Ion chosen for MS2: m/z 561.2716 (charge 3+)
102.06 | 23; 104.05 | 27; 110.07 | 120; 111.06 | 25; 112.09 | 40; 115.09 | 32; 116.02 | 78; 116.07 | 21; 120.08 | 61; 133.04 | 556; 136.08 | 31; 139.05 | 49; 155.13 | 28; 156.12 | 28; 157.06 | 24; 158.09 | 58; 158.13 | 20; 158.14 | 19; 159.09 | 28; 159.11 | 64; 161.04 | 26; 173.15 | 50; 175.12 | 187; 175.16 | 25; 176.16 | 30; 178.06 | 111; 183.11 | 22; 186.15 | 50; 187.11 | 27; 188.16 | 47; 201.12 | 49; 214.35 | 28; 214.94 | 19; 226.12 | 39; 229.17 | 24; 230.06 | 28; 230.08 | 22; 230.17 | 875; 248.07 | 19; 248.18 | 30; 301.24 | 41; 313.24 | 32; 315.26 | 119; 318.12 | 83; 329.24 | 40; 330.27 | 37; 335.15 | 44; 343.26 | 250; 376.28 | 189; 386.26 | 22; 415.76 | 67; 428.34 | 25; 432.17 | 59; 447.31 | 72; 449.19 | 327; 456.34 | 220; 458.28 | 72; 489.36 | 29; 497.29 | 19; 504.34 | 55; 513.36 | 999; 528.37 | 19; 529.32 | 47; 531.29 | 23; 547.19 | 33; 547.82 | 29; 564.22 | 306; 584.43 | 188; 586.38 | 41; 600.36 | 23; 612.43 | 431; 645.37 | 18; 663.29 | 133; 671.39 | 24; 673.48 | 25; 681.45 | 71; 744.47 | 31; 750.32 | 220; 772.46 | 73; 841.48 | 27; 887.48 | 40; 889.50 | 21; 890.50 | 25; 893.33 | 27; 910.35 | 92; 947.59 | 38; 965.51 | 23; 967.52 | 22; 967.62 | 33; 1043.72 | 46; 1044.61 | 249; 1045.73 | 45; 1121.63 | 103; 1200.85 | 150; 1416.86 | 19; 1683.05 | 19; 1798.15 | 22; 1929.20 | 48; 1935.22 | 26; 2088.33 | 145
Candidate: [+229.1629]-LLGVC[+57.0215]C[+57.0215]SVDNC[+57.0215]R, firm
Modified residues: a TMT 6/10/11-plex tag on the N-terminus, carbamidomethylation on C5, carbamidomethylation on C6 and carbamidomethylation on C11
Formula: C64[13C]4H117N20[15N]O22S3
Backbone bonds with an ion: 11 of 11
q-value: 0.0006
Source protein: RNA-binding protein 47 (RBM47, A0AV96)
Residues: 141-152
Organism: Homo sapiens
Neutral mass: 1680.793 Da
Residues whose order the peaks leave open: none
Fragment matches: 513.36 is b3 | 230.17 is cleaved tag | 133.04 is imm. C(cam) | 612.43 is b4 | 449.19 is y3 | 564.22 is y4 | 343.26 is b1 | 456.34 is b2 | 750.32 is y6 | 584.43 is a4 | 175.12 is y1 | 663.29 is y5 | 315.26 is a1 | 910.35 is y7 | 318.12 is y2-NH3 | 772.46 is b5 | 159.11 is internal SV-CO | 432.17 is y3-NH3 | 158.09 is y1-NH3 | 335.15 is y2 | 112.09 is imm. R-NH3 | 547.19 is y4-NH3 | 744.47 is a5 | 230.06 is internal C[+57.0215]S-H2O | 893.33 is y7-NH3 | 187.11 is internal SV | 428.34 is a2 | 230.08 is internal DN | 248.07 is internal C[+57.0215]S

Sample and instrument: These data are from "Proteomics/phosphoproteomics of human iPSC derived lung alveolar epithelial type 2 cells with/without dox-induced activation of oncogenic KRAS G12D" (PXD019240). The sample under study is from Homo sapiens. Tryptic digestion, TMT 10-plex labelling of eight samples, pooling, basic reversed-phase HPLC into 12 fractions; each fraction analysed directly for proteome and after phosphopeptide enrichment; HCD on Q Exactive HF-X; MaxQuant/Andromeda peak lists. Experimental condition: strain: iPSC line with NKX2-1 GFP and SFTPC tdTomato reporters; material: iPSC-derived alveolar epithelial type 2 cells; genotype: doxycycline-inducible KRAS G12D in AAVS1; extract: whole proteome; tmt mix: doxycycline vs vehicle. The enzyme used for digestion was trypsin. Instrument of acquisition: Q Exactive HF-X. Where isotope peaks gave a fragment's charge, it was converted to its singly charged m/z.